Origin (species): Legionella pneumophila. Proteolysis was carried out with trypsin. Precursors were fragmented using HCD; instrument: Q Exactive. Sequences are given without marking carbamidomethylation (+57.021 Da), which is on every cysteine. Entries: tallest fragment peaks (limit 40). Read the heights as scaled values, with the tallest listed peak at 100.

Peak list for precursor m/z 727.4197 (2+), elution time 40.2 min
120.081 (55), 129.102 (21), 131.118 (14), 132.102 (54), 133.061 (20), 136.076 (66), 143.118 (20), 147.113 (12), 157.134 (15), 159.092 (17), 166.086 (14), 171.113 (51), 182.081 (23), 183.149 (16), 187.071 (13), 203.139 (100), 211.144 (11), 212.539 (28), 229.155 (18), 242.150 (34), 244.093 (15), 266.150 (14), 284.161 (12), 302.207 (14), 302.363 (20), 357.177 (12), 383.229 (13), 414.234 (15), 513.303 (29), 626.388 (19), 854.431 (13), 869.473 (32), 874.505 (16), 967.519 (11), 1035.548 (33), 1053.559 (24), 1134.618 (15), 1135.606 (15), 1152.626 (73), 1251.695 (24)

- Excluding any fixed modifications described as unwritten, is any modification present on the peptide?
  The answer is no.

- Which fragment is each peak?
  [(132.10, "y1 +L"), (203.14, "y2 +A"), (302.21, "y3 +V"), (414.23, "b4"), (513.30, "b5 +V"), (626.39, "b6 +L"), (869.47, "b8 +NE"), (1053.56, "b10 +PS"), (1152.63, "b11 +V"), (1251.70, "b12 +V"), (1035.55, "b10-H2O"), (1134.62, "b11-H2O"), (1135.61, "b11-NH3"), (143.12, "int(GI-CO)"), (171.11, "int(GI)"), (244.09, "int(NE)"), (266.15, "int(PSV-H2O)"), (284.16, "int(PSV)"), (357.18, "int(LNE)"), (383.23, "int(PSVV)")]

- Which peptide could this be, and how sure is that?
  DKGIVLNEPSVVAL
Reliability: near certain, 99%

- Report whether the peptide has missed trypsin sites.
  Missed sites: 1, after K2.

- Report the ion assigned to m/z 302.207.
  For m/z 302.207, the assignment is y3: the last 3 residues (VAL), charge 1+.

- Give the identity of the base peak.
  m/z 203.139 corresponds to y2, i.e. the last 2 residues (AL), charge 1+.